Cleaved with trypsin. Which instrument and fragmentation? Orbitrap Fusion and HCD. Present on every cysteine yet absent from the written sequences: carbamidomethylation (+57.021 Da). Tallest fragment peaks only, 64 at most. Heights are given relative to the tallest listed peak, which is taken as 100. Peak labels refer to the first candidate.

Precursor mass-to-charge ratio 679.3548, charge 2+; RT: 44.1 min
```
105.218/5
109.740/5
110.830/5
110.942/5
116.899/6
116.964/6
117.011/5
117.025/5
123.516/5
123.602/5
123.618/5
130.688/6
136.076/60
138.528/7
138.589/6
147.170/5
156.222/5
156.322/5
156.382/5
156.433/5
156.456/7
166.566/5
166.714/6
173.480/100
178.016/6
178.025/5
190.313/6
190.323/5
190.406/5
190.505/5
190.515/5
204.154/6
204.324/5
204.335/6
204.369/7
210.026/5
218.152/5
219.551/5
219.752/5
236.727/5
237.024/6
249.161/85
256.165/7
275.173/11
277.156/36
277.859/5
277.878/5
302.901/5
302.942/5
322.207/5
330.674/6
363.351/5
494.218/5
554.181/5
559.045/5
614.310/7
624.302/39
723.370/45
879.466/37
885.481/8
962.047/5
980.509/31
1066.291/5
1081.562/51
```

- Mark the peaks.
  y2 +AK at 218.15 | y3 +G at 275.17 | y6 +GYE at 624.30 | y7 +V at 723.37 | y9 +GV at 879.47 | y10 +T at 980.51 | y11 +T at 1081.56 | b2 +LY at 277.16 | a2 at 249.16 | GVV internal at 256.17 | immonium Y at 136.08

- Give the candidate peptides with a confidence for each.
  LYTTGVVGYEGAK (confident)

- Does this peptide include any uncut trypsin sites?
  No missed cleavages.

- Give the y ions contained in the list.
  y2, y3, y6, y7, y9, y10 and y11.

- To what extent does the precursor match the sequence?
  That is an error of +1.9 ppm, since the calculated m/z is 679.3535.

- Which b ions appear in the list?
  b2.